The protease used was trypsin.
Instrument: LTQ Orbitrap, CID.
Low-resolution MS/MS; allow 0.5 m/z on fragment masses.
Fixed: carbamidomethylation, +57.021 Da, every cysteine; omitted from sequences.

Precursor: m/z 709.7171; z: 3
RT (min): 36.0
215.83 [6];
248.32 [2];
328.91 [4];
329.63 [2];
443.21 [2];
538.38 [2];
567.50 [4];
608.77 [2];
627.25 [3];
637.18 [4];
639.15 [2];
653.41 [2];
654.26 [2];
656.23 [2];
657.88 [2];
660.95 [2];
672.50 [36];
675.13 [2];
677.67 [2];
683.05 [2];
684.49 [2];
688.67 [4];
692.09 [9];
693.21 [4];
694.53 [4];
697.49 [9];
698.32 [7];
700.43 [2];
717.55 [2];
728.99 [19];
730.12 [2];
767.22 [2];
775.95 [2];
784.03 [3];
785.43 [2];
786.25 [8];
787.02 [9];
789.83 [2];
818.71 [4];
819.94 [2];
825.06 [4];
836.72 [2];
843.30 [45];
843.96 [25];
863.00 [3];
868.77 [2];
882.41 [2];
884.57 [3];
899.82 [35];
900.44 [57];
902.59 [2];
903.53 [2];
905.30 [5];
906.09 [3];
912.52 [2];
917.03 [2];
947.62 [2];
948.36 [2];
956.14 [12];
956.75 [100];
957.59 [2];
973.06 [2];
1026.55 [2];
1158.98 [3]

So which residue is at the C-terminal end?
R (arginine).

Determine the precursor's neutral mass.
2126.129 Da, which is the difference m/z − 1.00728 multiplied by 3.

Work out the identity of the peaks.
215.83 = b2 | 328.91 = b3 | 672.50 = y11(2+) | 728.99 = y12(2+) | 767.22 = b7-NH3 | 784.03 = b7 | 786.25 = y13(2+) | 843.30 = y14(2+) | 900.44 = y15(2+) | 956.75 = y16(2+)

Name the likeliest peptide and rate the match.
SQIINDLPLGRNM(ox)EELIR
Confidence: 0.99

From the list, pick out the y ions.
y11, y12, y13, y14, y15 and y16.